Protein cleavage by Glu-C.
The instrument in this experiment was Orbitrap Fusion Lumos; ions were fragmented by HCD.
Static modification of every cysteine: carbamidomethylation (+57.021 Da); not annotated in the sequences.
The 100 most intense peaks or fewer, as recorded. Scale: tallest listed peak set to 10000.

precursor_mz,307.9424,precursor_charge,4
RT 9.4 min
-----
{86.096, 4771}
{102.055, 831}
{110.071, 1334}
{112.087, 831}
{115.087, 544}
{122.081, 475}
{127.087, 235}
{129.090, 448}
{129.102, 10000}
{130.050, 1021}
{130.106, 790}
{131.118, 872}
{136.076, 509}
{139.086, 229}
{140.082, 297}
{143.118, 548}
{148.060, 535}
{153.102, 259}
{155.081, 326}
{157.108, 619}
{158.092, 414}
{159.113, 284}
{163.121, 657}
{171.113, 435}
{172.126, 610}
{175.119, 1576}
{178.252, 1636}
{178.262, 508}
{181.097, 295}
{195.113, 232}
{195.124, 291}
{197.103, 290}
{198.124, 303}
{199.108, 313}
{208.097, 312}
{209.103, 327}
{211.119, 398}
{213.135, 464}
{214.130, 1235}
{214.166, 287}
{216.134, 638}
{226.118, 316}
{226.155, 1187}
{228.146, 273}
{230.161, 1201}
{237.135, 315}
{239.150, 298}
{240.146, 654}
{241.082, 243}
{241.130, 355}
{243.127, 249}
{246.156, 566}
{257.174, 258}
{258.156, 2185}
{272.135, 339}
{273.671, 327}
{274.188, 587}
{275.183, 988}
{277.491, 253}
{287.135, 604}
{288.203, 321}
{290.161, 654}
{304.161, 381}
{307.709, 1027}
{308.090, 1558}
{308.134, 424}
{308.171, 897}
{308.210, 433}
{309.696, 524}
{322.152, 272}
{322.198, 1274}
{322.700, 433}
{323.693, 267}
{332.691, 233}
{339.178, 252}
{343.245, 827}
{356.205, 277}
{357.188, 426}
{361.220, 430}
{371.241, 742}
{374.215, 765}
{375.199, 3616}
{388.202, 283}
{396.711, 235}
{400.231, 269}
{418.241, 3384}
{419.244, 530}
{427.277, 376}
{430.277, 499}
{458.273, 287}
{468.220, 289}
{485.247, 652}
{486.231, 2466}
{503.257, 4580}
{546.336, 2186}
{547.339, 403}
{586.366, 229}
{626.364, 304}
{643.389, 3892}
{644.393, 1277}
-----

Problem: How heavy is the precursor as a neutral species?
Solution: 1227.740 Da, from (m/z − 1.00728) × 4.

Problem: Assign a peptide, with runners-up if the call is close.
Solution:
#1 RTISKPKGSVR - 99%

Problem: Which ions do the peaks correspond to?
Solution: imm(L/I) (86.096), imm(R-17) (112.087), y1-18 (157.108), y1-17 (158.092), y1 (175.119), a2 (230.161), b2-18 (240.146), b2-17 (241.130), b2 (258.156), y5^2+ (273.671), y2 (274.188), y6^2+ (322.198), y6^2+ M+1 (322.700), a3 (343.245), y3 (361.220), b3 (371.241), y4-18 (400.231), y4 (418.241), y4 M+1 (419.244), a4 (430.277), b4 (458.273), y5 (546.336), y5 M+1 (547.339), b5 (586.366), y6-17 (626.364), y6 (643.389), y6 M+1 (644.393)

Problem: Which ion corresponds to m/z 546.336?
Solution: The peak at m/z 546.336 is assigned to y5, which represents the last 5 residues (KGSVR), charge 1+.

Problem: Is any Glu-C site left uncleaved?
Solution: No, none.

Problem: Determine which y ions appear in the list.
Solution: y1, y2, y3, y4, y5 and y6.

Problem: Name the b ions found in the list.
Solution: b2, b3, b4 and b5.